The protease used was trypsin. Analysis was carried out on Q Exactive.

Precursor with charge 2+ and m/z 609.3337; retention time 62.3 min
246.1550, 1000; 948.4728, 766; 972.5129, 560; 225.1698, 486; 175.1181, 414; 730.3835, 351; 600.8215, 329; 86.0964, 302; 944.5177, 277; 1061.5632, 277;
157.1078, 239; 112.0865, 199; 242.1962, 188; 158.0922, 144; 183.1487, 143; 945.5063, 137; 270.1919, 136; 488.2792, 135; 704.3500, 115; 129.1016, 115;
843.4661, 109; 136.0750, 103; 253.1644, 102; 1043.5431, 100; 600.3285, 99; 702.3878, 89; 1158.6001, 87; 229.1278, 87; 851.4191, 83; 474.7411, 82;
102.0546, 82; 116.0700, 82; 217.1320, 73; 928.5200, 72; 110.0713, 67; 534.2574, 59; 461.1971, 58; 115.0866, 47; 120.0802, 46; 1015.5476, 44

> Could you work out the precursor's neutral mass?
1216.653 Da = 2 × (m/z − 1.00728).

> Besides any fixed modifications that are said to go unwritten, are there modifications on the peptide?
None.

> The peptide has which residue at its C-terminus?
R, arginine.

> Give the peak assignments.
- y(1) +R, 175.1181
- y(2) +A, 246.1550
- y(4) +IE, 488.2792
- y(6) +SE, 704.3500
- y(7) +F, 851.4191
- y(8) +P, 948.4728
- y(8)++, 474.7411
- y(9) +I, 1061.5632
- b(2) +RI, 270.1919
- b(6), 730.3835
- b(7) +I, 843.4661
- b(8) +E, 972.5129
- b(9) +A, 1043.5431
- y(1)-H2O, 157.1078
- y(1)-NH3, 158.0922
- y(2)-NH3, 229.1278
- b(2)-NH3, 253.1644
- a(2), 242.1962
- a(6), 702.3878
- a(8), 944.5177
- a(9), 1015.5476
- precursor-H2O++, 600.3285
- precursor-NH3++, 600.8215
- int(PFSE), 461.1971
- imm. L/I, 86.0964
- imm. E, 102.0546
- imm. R-NH3, 112.0865
- imm. F, 120.0802

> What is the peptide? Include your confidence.
1) RIPFSEIEAR	confident, 99%

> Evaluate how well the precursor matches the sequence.
From the calculated m/z, 609.3355, an error of -2.9 ppm follows.

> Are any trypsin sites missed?
1 missed: after R1.